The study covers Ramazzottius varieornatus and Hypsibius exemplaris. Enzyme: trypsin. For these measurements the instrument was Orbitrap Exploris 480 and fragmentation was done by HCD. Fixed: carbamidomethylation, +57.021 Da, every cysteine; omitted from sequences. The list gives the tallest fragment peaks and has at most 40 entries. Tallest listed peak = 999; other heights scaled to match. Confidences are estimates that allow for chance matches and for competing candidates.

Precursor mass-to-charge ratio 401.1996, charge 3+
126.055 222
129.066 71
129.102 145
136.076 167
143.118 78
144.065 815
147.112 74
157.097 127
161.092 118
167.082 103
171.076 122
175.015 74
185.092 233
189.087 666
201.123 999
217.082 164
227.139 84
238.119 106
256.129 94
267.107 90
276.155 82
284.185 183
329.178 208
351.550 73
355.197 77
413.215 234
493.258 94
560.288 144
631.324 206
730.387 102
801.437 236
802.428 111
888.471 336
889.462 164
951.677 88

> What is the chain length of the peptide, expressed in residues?
11 residues.

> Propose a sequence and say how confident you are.
1) DTPSAVAFHEK [confident, 99%]

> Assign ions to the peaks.
147.112: y1 | 276.155: y2 | 413.215: y3 | 560.288: y4 | 631.324: y5 | 730.387: y6 | 801.437: y7 | 888.471: y8 | 493.258: y9++ | 329.178: y9+++ | 217.082: b2 | 129.102: y1-H2O | 189.087: a2 | 238.119: int(PSA-H2O) | 256.129: int(PSA) | 355.197: int(PSAV)